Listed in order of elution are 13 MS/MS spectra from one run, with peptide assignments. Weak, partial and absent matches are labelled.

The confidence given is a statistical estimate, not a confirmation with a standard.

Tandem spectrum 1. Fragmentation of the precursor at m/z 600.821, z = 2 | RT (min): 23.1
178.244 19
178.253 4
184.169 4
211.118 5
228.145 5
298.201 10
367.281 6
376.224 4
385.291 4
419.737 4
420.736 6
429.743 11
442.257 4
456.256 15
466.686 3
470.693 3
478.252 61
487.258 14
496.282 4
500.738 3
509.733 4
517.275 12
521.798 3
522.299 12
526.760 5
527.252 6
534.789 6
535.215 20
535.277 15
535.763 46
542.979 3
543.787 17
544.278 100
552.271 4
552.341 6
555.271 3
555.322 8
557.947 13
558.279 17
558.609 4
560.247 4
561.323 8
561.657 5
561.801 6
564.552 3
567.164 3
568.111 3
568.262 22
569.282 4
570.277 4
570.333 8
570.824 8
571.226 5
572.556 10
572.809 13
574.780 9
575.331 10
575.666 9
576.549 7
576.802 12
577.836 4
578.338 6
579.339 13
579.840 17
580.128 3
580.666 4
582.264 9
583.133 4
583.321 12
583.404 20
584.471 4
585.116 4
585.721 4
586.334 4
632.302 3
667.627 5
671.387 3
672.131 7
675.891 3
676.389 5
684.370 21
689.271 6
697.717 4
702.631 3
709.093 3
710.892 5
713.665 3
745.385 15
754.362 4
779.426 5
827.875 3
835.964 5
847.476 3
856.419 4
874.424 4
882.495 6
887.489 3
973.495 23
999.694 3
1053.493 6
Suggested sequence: ARVEVERDNL
How sure: near certain, 99%
Assigned peaks: y(4) (517.275); y(6) (745.385); y(7) (874.424); y(8) (973.495); y(8)^2+ (487.258); b(2) (228.145); b(4) (456.256); b(5) (555.322); b(6) (684.370); b(7)^2+ (420.736); b(8)^2+ (478.252); b(9)^2+ (535.277); y(7)-H2O (856.419); b(2)-NH3 (211.118); b(9)-NH3^2+ (526.760)

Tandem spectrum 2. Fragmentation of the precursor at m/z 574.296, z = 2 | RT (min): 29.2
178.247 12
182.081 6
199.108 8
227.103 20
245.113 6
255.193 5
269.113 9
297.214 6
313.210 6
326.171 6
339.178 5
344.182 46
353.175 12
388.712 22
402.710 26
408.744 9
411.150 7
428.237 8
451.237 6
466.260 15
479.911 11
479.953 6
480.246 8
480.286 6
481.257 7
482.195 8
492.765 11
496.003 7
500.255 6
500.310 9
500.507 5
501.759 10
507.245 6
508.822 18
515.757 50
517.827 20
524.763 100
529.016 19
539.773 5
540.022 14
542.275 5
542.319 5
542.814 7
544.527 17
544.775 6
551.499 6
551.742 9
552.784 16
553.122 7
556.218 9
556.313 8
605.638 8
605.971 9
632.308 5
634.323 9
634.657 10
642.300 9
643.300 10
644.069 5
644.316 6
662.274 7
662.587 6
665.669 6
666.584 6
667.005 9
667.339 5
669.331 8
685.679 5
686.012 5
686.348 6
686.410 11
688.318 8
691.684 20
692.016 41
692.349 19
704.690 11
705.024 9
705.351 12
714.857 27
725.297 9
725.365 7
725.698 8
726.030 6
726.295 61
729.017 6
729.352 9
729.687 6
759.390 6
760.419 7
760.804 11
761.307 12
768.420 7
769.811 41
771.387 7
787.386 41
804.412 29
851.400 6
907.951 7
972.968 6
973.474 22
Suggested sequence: RRDNYVPEV
How sure: near certain, 99%
Assigned peaks: y(3) (344.182); b(2) (313.210); b(3) (428.237); b(4) (542.275); b(5)^2+ (353.175); b(6) (804.412); b(6)^2+ (402.710); b(7)^2+ (451.237); b(8)^2+ (515.757); y(3)-H2O (326.171); y(8)-H2O (973.474); b(5)-NH3 (688.318); b(6)-NH3 (787.386); b(8)-NH3^2+ (507.245)

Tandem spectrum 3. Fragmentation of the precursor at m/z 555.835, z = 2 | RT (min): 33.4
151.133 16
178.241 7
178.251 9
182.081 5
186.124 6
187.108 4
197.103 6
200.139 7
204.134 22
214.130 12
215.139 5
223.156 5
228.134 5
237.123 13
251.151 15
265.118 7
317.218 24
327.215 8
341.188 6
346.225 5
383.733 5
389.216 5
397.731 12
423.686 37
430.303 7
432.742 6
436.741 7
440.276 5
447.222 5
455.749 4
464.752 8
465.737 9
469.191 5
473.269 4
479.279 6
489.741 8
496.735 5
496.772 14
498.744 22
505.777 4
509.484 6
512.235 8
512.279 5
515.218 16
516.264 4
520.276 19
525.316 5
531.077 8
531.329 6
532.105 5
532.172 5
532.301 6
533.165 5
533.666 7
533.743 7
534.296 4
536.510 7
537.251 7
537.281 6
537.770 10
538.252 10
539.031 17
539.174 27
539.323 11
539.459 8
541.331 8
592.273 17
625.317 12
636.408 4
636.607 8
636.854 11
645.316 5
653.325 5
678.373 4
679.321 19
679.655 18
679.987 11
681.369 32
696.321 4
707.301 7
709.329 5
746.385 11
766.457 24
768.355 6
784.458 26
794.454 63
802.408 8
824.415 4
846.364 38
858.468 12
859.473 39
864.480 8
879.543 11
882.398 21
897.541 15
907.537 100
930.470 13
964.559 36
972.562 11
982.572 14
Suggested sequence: GRIPEQILGK
How sure: near certain, 99%
Assigned peaks: y(2) (204.134); y(3) (317.218); y(4) (430.303); y(7) (784.458); y(8) (897.541); b(2) (214.130); b(3) (327.215); b(6) (681.369); b(6)^2+ (341.188); b(7) (794.454); b(7)^2+ (397.731); b(8) (907.537); b(9) (964.559); y(2)-H2O (186.124); y(2)-NH3 (187.108); y(5)-NH3 (541.331); b(2)-NH3 (197.103); b(7)-NH3^2+ (389.216); a(7) (766.457); a(8) (879.543)

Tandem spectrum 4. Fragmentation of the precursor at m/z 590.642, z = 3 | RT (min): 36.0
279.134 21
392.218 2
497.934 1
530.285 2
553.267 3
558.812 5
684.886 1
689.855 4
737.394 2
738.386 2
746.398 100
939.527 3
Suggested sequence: GRMHAPGKGLSQSALPY
How sure: toss-up, 60%
Other candidates: something else [toss-up, 40%]
Assigned peaks: y(2) (279.134); y(3) (392.218); b(5) (553.267); b(14)^2+ (689.855); b(15)^2+ (746.398); b(15)-H2O^2+ (737.394)

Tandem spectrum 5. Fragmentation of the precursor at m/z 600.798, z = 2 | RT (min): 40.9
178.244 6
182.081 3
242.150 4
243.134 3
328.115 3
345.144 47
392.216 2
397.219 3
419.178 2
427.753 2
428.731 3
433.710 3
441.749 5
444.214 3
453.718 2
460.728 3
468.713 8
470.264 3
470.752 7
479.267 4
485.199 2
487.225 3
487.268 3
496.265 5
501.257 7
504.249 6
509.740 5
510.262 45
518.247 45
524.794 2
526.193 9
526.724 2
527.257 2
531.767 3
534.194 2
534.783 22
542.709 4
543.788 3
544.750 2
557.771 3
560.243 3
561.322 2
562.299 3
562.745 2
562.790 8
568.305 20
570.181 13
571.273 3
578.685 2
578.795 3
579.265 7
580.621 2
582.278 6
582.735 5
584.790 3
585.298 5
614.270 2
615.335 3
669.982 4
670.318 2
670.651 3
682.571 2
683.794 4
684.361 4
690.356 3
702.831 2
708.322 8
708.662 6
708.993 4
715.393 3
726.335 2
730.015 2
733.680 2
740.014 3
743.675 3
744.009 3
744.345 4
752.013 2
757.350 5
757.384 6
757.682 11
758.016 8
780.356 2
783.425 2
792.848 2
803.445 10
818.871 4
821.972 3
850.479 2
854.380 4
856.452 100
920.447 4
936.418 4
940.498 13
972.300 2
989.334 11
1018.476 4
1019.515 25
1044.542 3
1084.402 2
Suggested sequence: LRAEDTAVYY
How sure: near certain, 99%
Assigned peaks: y(1) (182.081); y(2) (345.144); y(3) (444.214); b(5) (585.298); b(7) (757.384); b(8) (856.452); b(8)^2+ (428.731); b(9) (1019.515); b(9)^2+ (510.262); b(9)-H2O^2+ (501.257)

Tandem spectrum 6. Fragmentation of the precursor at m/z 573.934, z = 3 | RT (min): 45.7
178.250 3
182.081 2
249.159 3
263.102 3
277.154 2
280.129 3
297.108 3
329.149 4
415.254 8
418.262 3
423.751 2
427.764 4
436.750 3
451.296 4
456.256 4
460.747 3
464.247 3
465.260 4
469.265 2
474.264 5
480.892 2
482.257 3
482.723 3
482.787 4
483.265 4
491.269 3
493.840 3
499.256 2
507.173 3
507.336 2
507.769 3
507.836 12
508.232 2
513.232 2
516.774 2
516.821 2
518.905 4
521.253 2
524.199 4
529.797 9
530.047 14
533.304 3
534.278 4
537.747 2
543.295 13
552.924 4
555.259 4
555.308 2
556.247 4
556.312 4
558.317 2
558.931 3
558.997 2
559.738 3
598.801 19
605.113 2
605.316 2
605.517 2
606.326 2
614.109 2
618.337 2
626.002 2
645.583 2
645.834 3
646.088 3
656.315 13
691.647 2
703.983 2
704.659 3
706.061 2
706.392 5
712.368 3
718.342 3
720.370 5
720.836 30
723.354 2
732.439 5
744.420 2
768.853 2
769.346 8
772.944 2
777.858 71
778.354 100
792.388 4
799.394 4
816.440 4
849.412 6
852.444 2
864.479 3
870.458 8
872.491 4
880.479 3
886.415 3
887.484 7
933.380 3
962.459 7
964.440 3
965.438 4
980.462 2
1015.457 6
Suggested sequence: GGKSIYGEKFEDENF
How sure: near certain, 98%
Assigned peaks: y(2) (280.129); y(4) (524.199); b(6) (606.326); b(8) (792.388); b(9)^2+ (460.747); b(10)^2+ (534.278); b(11)^2+ (598.801); b(12)^2+ (656.315); b(13)^2+ (720.836); b(14)^2+ (777.858); y(2)-NH3 (263.102); y(4)-NH3 (507.173); b(14)-H2O^2+ (768.853); b(14)-NH3^2+ (769.346); b(14)^2+ isotope (778.354)

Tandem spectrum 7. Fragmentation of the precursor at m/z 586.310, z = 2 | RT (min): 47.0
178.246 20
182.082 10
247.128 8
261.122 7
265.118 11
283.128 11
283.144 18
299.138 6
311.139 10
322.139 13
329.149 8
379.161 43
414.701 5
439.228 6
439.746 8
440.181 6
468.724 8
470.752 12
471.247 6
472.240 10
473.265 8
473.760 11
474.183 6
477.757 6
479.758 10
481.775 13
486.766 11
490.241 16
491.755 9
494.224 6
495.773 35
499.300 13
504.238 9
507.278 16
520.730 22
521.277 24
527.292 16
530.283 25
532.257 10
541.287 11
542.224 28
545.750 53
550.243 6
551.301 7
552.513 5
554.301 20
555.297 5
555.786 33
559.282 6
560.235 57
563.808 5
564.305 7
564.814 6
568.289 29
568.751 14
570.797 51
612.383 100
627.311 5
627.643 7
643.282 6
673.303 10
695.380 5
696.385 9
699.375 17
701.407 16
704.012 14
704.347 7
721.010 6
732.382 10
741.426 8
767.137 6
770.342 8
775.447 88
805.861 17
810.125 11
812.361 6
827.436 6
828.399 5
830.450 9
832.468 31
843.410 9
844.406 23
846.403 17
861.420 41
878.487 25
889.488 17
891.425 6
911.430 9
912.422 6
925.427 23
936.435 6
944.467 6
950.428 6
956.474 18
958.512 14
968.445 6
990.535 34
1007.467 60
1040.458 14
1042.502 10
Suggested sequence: ARLSAIYGGTY
How sure: near certain, 99%
Assigned peaks: y(1) (182.082); y(2) (283.128); y(5) (560.235); y(9) (944.467); b(5) (499.300); b(6) (612.383); b(7) (775.447); b(8) (832.468); b(9) (889.488); b(10) (990.535); b(10)^2+ (495.773); y(2)-H2O (265.118); y(3)-H2O (322.139); y(4)-H2O (379.161); y(5)-H2O (542.224); b(10)-H2O^2+ (486.766)

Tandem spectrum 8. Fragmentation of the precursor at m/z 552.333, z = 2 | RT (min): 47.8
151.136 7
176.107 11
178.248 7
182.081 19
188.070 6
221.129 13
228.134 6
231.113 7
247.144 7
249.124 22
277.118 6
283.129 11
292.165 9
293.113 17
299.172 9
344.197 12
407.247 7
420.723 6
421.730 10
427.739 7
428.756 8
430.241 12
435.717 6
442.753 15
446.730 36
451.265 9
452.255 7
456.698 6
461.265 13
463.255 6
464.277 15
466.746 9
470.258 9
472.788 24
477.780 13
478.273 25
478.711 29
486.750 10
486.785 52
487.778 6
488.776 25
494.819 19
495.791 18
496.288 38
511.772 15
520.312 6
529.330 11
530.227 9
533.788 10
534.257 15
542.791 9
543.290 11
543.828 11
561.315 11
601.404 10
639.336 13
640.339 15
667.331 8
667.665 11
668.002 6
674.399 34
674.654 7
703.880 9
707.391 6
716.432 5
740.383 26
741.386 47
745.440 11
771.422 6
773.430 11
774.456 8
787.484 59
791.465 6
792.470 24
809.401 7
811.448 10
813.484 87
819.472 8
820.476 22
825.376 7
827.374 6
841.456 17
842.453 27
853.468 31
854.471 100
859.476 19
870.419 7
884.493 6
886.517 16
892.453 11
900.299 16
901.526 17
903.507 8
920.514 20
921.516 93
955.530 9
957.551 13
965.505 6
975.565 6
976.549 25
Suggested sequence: KRFEIINAI
How sure: near certain, 99%
Assigned peaks: y(8) (975.565); b(4) (561.315); b(5) (674.399); b(6) (787.484); b(7) (901.526); b(7)^2+ (451.265); b(8)^2+ (486.785); y(3)-H2O (299.172); y(8)-H2O (957.551); b(7)-NH3 (884.493); b(7)-NH3^2+ (442.753); b(8)-NH3 (955.530); b(8)-H2O^2+ (477.780); b(8)-NH3^2+ (478.273)
Likely interfering peptide: FTITKTVEY (2+, m/z 551.30): y(1) (182.081); b(2) (249.124); b(4) (463.255); y(5) (639.336); y(6) (740.383); b(7) (791.465); y(7) (853.468); b(8) (920.514)

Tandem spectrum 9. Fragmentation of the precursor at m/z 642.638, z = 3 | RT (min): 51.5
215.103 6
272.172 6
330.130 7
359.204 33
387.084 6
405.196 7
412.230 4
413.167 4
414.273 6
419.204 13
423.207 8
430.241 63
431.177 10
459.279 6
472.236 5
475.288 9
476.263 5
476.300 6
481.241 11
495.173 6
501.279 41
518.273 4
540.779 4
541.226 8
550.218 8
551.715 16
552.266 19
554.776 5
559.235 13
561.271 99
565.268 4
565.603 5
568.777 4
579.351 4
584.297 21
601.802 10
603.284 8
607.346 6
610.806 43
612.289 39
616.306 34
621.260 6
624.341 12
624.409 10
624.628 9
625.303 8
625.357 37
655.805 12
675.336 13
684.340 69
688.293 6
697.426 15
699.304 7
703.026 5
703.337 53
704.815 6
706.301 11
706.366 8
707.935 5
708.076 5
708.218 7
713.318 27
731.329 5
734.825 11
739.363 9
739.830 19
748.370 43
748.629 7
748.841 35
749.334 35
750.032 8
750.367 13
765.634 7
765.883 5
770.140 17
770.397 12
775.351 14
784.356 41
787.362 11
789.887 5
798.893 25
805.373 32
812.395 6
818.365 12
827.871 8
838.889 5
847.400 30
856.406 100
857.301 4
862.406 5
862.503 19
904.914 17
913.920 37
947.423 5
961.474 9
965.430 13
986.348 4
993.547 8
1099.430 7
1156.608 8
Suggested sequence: VDDTQFVRFDSDAASPR
How sure: near certain, 99%
Assigned peaks: y(2) (272.172); y(3) (359.204); y(4) (430.241); y(5) (501.279); y(6) (616.306); y(7) (703.337); y(8) (818.365); y(9) (965.430); y(10)^2+ (561.271); y(11)^2+ (610.806); y(12)^2+ (684.340); y(13)^2+ (748.370); y(14)^2+ (798.893); y(15)^2+ (856.406); y(16)^2+ (913.920); b(2) (215.103); b(3) (330.130); b(4) (431.177); b(5) (559.235); b(6) (706.301); b(7) (805.373); b(8) (961.474); b(8)^2+ (481.241); b(9)^2+ (554.776); b(10)^2+ (612.289); b(11)^2+ (655.805); b(12)^2+ (713.318); b(13)^2+ (748.841); b(14)^2+ (784.356); b(15)^2+ (827.871); y(4)-H2O (412.230); y(9)-H2O (947.423); y(10)-H2O^2+ (552.266); y(11)-H2O^2+ (601.802); y(12)-H2O^2+ (675.336); y(13)-H2O^2+ (739.363); y(14)-H2O^2+ (789.887); y(15)-H2O^2+ (847.400); y(16)-H2O^2+ (904.914); b(4)-H2O (413.167); b(5)-H2O (541.226); b(6)-H2O (688.293); b(7)-H2O (787.362); b(8)-H2O^2+ (472.236); b(10)-H2O^2+ (603.284); b(13)-H2O^2+ (739.830); b(14)-H2O^2+ (775.351); int RFD (419.204); int VRFD (518.273)

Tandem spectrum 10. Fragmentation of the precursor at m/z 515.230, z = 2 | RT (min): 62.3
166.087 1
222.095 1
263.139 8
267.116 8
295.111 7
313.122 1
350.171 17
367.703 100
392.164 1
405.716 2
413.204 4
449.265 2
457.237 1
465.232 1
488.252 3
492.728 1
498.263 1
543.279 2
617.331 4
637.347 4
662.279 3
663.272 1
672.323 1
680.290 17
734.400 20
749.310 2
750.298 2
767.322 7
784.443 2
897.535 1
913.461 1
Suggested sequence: NYSDSISPF
How sure: very likely, 90%
Assigned peaks: y(1) (166.087); y(2) (263.139); y(3) (350.171); b(6) (680.290); b(7) (767.322); b(6)-H2O (662.279); b(7)-H2O (749.310); b(7)-NH3 (750.298)

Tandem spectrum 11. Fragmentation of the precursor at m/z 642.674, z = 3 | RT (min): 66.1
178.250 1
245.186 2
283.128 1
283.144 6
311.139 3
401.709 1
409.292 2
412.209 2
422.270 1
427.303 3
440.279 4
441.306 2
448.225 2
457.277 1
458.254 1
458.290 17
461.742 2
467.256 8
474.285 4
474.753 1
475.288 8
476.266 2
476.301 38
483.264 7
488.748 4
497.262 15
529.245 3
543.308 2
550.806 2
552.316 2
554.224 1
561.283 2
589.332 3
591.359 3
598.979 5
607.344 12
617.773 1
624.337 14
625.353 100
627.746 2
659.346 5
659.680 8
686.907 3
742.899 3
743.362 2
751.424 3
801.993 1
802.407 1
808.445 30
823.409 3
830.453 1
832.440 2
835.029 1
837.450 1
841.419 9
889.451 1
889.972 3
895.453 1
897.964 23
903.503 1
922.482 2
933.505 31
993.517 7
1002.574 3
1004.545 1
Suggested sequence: FYNELRVAPEEHPVLL
How sure: very likely, 95%
Assigned peaks: y(2) (245.186); y(4) (441.306); y(8) (933.505); y(8)^2+ (467.256); y(9) (1004.545); y(10)^2+ (552.316); y(12)^2+ (686.907); y(13)^2+ (751.424); y(14)^2+ (808.445); y(15)^2+ (889.972); b(2) (311.139); b(4) (554.224); b(6) (823.409); b(6)^2+ (412.209); b(7) (922.482); b(7)^2+ (461.742); b(8) (993.517); b(8)^2+ (497.262); b(12)^2+ (743.362); b(14)^2+ (841.419); b(15)^2+ (897.964); y(8)-H2O^2+ (458.254); y(10)-H2O^2+ (543.308); b(8)-NH3^2+ (488.748); b(15)-NH3^2+ (889.451); a(2) (283.144)

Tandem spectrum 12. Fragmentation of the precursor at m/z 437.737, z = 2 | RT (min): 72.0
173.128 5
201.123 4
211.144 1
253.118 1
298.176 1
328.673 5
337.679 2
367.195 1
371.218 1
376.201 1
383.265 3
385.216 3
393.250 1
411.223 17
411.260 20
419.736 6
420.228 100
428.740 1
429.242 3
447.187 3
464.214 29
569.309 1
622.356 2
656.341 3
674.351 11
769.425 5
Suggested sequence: SLPLPNFS
How sure: near certain, 99%
Assigned peaks: y(2) (253.118); y(4) (464.214); y(6) (674.351); b(2) (201.123); b(3) (298.176); b(4) (411.260); b(6) (622.356); b(7) (769.425); y(4)-NH3 (447.187); y(6)-H2O (656.341); b(4)-H2O (393.250); a(2) (173.128); a(4) (383.265); int PLPNF (569.309)

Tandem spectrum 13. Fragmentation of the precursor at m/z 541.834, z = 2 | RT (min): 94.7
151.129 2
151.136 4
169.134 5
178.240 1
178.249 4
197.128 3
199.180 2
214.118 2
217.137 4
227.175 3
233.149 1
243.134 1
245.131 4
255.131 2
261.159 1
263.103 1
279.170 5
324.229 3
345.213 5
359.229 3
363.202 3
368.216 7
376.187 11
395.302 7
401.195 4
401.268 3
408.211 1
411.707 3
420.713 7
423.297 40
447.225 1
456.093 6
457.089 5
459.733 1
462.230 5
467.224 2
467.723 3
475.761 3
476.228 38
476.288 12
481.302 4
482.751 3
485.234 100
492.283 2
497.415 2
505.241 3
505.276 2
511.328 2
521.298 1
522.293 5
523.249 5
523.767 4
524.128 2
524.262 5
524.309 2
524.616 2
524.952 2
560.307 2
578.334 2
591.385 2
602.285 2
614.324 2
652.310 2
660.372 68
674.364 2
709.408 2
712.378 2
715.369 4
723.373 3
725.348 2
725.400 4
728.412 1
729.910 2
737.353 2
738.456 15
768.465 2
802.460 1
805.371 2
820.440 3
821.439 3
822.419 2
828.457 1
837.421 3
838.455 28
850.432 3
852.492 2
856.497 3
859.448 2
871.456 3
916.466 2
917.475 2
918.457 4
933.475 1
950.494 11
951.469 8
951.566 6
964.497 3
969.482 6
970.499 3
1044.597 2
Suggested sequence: ILPVPAFNVI
How sure: near certain, 99%
Assigned peaks: y(3) (345.213); y(4) (492.283); y(6) (660.372); y(8) (856.497); b(2) (227.175); b(3) (324.229); b(4) (423.297); b(6) (591.385); b(7) (738.456); b(8) (852.492); b(9) (951.566); a(2) (199.180); a(4) (395.302)
Likely interfering peptide: IFGIFPNQF (2+, m/z 541.79): b(2) (261.159); y(4) (505.241); b(5) (578.334); y(5) (652.310); y(7) (822.419); y(8) (969.482)

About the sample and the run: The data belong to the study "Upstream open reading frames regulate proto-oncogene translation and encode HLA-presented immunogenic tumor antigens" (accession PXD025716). This sample is of Homo sapiens origin. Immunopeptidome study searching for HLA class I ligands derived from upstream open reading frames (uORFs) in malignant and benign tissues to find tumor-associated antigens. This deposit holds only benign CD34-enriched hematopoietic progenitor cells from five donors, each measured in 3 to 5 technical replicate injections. HLA class I immunoaffinity purification with pan-HLA antibody W6/32 from CD34-enriched progenitor cells; peptides separated on 25 cm PepMap nano-LC column, 90 min gradient, Orbitrap Fusion Lumos, data-dependent top-speed CID, m/z 400–650. Protease digestion: not performed. Dissociation method: CID.